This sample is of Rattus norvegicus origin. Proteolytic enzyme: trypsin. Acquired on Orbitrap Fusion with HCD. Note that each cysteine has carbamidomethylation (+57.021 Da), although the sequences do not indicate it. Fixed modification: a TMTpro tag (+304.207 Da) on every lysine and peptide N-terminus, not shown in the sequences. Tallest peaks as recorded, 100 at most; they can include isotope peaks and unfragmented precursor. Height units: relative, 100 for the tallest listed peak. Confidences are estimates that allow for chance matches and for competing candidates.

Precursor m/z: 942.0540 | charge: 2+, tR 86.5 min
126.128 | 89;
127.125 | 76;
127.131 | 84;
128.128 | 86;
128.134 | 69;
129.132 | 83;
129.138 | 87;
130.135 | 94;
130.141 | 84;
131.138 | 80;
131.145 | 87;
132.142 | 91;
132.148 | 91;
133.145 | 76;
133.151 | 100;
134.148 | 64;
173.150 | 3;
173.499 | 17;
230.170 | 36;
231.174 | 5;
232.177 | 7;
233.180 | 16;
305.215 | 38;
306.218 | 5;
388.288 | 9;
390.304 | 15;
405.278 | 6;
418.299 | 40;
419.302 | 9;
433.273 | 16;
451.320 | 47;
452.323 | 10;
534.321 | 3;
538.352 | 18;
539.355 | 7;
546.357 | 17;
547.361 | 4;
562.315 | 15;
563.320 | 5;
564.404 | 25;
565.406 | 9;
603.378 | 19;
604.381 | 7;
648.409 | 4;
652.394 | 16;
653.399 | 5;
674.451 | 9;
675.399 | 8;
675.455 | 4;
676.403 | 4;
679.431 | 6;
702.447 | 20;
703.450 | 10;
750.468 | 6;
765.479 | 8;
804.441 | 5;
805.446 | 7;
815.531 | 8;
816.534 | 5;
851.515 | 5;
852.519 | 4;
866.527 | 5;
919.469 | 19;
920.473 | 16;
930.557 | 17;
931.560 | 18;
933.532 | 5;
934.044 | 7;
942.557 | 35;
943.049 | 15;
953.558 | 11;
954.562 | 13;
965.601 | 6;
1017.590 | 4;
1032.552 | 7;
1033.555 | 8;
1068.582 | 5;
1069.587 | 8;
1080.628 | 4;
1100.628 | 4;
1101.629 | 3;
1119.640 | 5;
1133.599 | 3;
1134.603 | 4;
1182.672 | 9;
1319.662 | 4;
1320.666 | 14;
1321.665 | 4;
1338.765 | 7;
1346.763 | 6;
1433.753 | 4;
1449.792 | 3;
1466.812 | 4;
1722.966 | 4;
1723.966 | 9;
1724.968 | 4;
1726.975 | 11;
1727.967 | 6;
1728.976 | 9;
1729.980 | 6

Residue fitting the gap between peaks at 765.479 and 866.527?
The interval measures 101.048 and matches threonine (T), residue mass 101.048.

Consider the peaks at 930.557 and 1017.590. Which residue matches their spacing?
Here the gap is 87.033, a match for serine (S) with its residue mass of 87.032.

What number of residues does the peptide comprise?
12 residues in total.

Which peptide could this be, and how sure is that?
LQGVLDSTLNSK (near certain, 99%)

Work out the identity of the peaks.
451.320 y1 | 538.352 y2 | 652.394 y3 | 765.479 y4 | 866.527 y5 | 953.558 y6 | 1068.582 y7 | 418.299 b1 | 546.357 b2 | 603.378 b3 | 702.447 b4 | 815.531 b5 | 930.557 b6 | 1017.590 b7 | 1100.628 b8-H2O | 390.304 a1 | 674.451 a4 | 305.215 whole tag | 126.128 reporter | 127.125 reporter | 127.131 reporter | 128.128 reporter | 128.134 reporter | 129.132 reporter | 129.138 reporter | 130.135 reporter | 130.141 reporter | 131.138 reporter | 131.145 reporter | 132.142 reporter | 132.148 reporter | 133.145 reporter | 133.151 reporter | 134.148 reporter | 306.218 whole tag 13C | 419.302 b1 13C | 452.323 y1 13C | 539.355 y2 13C | 547.361 b2 13C | 604.381 b3 13C | 653.399 y3 13C | 675.455 a4 13C | 703.450 b4 13C | 816.534 b5 13C | 931.560 b6 13C | 1101.629 b8-H2O 13C